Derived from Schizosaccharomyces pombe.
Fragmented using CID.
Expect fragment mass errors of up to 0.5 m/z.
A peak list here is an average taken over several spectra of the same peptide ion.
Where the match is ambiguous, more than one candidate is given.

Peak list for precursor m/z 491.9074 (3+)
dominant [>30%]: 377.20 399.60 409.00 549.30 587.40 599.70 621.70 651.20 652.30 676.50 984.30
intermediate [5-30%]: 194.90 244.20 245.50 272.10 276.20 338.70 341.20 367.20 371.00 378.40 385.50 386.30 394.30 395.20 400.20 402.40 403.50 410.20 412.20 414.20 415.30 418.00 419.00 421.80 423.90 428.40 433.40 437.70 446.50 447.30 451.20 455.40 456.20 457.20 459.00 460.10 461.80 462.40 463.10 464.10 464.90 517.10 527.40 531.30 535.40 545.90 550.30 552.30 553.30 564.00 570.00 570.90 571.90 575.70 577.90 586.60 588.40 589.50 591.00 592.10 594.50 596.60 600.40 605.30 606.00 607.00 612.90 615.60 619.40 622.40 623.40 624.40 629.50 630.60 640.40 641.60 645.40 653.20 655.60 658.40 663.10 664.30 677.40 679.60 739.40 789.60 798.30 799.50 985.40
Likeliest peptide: TGM[+15.9949]VM[+15.9949]VFGEITTR, 0.99
Share of listed intensity explained: 39% | Bonds covered: 8 of 12 | Organism: Schizosaccharomyces pombe | Stretches of unproven order: T1-V4, T12-R13
Assigned peaks:
  276.20 y2+
  338.70 y6++
  377.20 y3+
  378.40 y3+ M+1
  399.60 b7++
  412.20 y7++
  428.40 b8++
  461.80 y8++
  535.40 y9++
  549.30 b10++
  552.30 b5+
  599.70 b11++
  619.40 y5+
  651.20 b6+
  652.30 b6+ M+1
  676.50 y6+
  677.40 y6+ M+1
  798.30 b7+
  984.30 b9+
  985.40 b9+ M+1